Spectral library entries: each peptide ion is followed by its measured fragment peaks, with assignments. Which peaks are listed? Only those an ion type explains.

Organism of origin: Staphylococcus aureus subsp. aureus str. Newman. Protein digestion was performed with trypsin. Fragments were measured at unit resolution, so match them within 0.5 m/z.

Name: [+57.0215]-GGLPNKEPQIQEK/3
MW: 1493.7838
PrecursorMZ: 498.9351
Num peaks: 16
172.13 4 b2
257.23 2 a3
285.25 5 b3
371.75 8 y6++
377.34 3 b7++
404.40 3 y3
441.91 53 y11+++
489.57 27 b9++
597.04 10 y10-H2O++
605.94 100 y10++
624.56 2 b6
662.61 11 y11++
691.04 3 y12++
742.61 4 y6
753.52 5 b7
850.59 1 b8
Est. probability: 85%

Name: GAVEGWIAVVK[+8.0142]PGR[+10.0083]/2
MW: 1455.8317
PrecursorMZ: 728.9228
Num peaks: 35
242.19 3 y2
321.19 4 y3-H2O
339.20 39 y3 or b4-H2O
357.34 2 b4
372.86 5 y7++
414.29 2 b5
429.53 6 y8++
475.32 49 y4
522.28 8 y9++
550.92 42 y10++
572.39 12 a6
574.39 55 y5
600.34 16 b6
615.29 24 y11++
664.89 16 y12++
673.48 45 y6
713.61 34 b7
719.74 13 precursor-H2O++
744.55 100 y7
745.61 11 y7 13C
784.38 20 b8
785.46 7 b8 13C
857.61 63 y8
858.59 12 y8 13C
865.59 9 b9-H2O
883.61 28 b9
884.59 8 b9 13C
964.73 6 b10-H2O
982.66 29 b10
983.67 8 b10 13C
1043.73 13 y9
1044.77 2 y9 13C
1100.74 28 y10
1229.86 10 y11
1230.84 5 y11 13C
Est. probability: 99%

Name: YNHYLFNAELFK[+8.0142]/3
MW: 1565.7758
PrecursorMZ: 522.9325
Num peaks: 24
155.18 3 y1
302.18 9 y2
346.27 7 b5++
365.35 19 y6++
397.12 19 b3-H2O
415.30 33 y3
419.64 22 b6++
438.72 30 y7++
512.03 32 b8++
544.38 55 y4
576.72 14 b9++ or y9++
615.41 80 y5
616.50 9 y5 13C
633.30 10 b10++
691.37 44 b5
729.47 100 y6
730.56 12 y6 13C
838.54 24 b6
839.54 5 b6 13C
876.57 19 y7
877.70 5 y7 13C
935.52 5 b7-NH3
952.57 5 b7
953.65 2 b7 13C
Est. probability: 99%

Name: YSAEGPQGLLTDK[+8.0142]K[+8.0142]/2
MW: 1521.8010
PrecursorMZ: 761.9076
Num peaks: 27
233.18 5 b2-H2O
234.11 5 b2-NH3
291.18 11 y2
406.23 5 y3
423.28 6 a4
451.32 7 b4
507.37 17 y4
536.84 32 y10++
620.48 25 y5
636.98 64 y12++
680.30 70 y13++
733.58 26 y6
752.68 97 precursor-H2O++
790.57 26 y7
885.54 8 b9-H2O
903.53 11 b9
918.53 9 y8
1015.77 64 y9
1072.72 100 y10
1073.77 12 y10 13C
1117.66 7 b11
1201.79 23 y11
1232.62 40 b12
1233.70 7 b12 13C
1272.86 8 y12
1350.83 4 b13-H2O
1368.88 6 b13
Est. probability: 99%

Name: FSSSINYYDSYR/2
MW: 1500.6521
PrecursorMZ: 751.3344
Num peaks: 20
235.22 3 b2
338.27 2 y2
391.25 4 b4-H2O
425.31 9 y3
494.35 5 a5
504.41 7 b5-H2O
540.37 18 y4
625.35 18 y10-H2O++
634.46 11 y10++
703.43 50 y5
866.54 33 y6
980.56 100 y7
981.63 22 y7 13C
1077.70 4 b9
1093.68 17 y8
1094.67 2 y8 13C
1180.72 13 y9
1181.78 2 y9 13C
1267.70 15 y10
1268.79 2 y10 13C
Est. probability: 99%

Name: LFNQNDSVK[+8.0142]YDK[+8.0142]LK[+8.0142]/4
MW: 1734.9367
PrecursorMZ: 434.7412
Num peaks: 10
233.17 24 a2
261.17 13 b2
475.41 18 a4
492.67 100 y12+++
502.93 48 y8++
541.74 49 y13+++
551.49 10 y9-H2O++
560.46 26 y9++
617.52 23 y10++
681.56 7 y11++
Est. probability: 99%